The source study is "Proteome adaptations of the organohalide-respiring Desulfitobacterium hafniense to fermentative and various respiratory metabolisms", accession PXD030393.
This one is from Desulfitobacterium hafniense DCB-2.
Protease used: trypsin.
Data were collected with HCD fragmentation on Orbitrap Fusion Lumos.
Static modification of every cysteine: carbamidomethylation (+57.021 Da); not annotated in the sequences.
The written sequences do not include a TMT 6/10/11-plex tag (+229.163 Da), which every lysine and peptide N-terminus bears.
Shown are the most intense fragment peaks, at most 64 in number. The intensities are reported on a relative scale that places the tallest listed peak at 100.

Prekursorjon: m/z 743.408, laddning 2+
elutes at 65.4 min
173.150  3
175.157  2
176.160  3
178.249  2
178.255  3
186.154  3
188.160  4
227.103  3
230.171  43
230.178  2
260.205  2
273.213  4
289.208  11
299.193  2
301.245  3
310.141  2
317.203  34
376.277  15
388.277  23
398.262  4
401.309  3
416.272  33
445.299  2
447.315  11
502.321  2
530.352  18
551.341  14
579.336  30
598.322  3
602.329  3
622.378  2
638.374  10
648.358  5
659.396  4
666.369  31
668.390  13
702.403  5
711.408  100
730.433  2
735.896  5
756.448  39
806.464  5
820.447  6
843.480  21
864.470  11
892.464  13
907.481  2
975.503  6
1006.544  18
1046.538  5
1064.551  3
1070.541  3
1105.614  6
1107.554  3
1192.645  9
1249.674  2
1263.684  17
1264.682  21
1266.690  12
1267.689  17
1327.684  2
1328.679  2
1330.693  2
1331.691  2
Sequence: SVYSPEM[Oxidation]AK (prob. 99%)
Modified residues: oxidation on M7
Formula: C60[13C]8H110N12[15N]2O20S
Monoisotopic mass: 1484.7951 Da
Matched intensity: 75%
Bonds covered: 7 of 8
Source protein: pyridoxal kinase (Dhaf_2653, B8FW67)
Position in protein: 121-129
Organism: Desulfitobacterium hafniense
Neutral mass: 1484.801 Da
Peptide ends: one end was not made by the enzyme
Order not shown by the fragments: P5-E6
Ion assignments: [(711.408, "parent-CH4SO++"), (230.171, "whole tag"), (756.448, "y5-CH4SO"), (317.203, "b1"), (416.272, "b2"), (666.369, "b4"), (579.336, "b3"), (388.277, "a2"), (843.480, "y6-CH4SO"), (530.352, "y3-CH4SO"), (1006.544, "y7-CH4SO"), (376.277, "y1"), (551.341, "a3"), (892.464, "b6"), (447.315, "y2"), (289.208, "a1"), (864.470, "a6"), (638.374, "a4"), (1105.614, "y8-CH4SO"), (820.447, "y5"), (975.503, "b7-CH4SO"), (648.358, "b4-H2O"), (1046.538, "b8-CH4SO"), (659.396, "y4-CH4SO"), (398.262, "b2-H2O"), (1070.541, "y7"), (907.481, "y6")]